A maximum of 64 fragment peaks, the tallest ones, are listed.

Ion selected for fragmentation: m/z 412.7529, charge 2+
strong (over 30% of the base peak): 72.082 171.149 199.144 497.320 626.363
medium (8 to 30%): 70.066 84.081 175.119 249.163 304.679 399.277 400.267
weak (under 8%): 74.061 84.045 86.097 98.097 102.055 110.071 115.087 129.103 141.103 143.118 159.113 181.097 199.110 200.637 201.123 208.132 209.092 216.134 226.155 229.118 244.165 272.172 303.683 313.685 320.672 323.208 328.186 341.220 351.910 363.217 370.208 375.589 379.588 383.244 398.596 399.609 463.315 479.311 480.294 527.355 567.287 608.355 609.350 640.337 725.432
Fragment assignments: 175.119 [y1]; 400.267 [y3]; 497.320 [y4]; 249.163 [y4++]; 626.363 [y5]; 313.685 [y5++]; 725.432 [y6]; 363.217 [y6++]; 199.144 [b2]; 328.186 [b3]; 383.244 [y3-NH3]; 479.311 [y4-H2O]; 480.294 [y4-NH3]; 608.355 [y5-H2O]; 304.679 [y5-H2O++]; 171.149 [a2]; 201.123 [internal VE-CO]; 226.155 [internal PK]; 229.118 [internal VE]; 323.208 [internal PPK]; 70.066 [immonium P]; 72.082 [immonium V]; 84.045 [immonium E-H2O]; 84.081 [immonium K-NH3]; 102.055 [immonium E]
Peptide matches:
* VVEPPKR [0.99]
Formula: C37H65N11O10
Matched intensity: 84%
Order not shown by the fragments: P5-K6

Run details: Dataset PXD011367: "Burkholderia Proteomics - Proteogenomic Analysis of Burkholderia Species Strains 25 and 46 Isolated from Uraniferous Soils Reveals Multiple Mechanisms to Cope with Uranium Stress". The biological source of the sample is Burkholderia sp. H5.7(2011). Conditions of this sample: strain: SRS-46; genome: SAMN08567954; material: cells; treatment: uranyl nitrate; dose: 1000 µM uranium; time: 1 day; medium: 4 M medium with 0.04% yeast extract. Peptides were generated by digestion with trypsin. The spectra were recorded on Q Exactive.